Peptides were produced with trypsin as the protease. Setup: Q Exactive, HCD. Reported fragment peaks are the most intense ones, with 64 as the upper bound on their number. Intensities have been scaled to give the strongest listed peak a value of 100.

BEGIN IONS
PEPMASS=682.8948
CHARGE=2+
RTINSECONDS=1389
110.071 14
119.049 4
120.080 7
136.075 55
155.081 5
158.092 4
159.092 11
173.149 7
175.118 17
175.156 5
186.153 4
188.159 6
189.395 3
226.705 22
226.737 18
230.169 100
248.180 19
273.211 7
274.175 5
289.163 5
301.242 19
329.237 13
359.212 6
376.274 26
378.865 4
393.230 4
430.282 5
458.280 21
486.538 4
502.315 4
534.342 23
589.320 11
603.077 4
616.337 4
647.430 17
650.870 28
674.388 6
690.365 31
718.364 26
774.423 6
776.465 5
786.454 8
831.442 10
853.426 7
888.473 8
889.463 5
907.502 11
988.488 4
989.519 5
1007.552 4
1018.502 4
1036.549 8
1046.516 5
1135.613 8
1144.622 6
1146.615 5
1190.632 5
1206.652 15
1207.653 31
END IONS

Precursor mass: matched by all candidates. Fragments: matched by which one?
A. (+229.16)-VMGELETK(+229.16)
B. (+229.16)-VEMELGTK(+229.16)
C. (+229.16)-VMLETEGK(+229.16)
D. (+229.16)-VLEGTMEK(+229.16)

Choose B, (+229.16)-VEMELGTK(+229.16). Looking at matched b and y ions, we get 5 for A, 13 for B, 4 for C and 4 for D.

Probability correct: 99%
Ion assignments: 230.169 intact tag; 690.365 a4; 376.274 y1; 718.364 b4; 534.342 y3; 458.280 b2; 301.242 a1; 647.430 y4; 329.237 b1; 589.320 b3; 907.502 y6; 831.442 b5; 888.473 b6; 1036.549 y7; 674.388 parent-NH3++; 889.463 b6 13C; 430.282 a2; 776.465 y5; 989.519 b7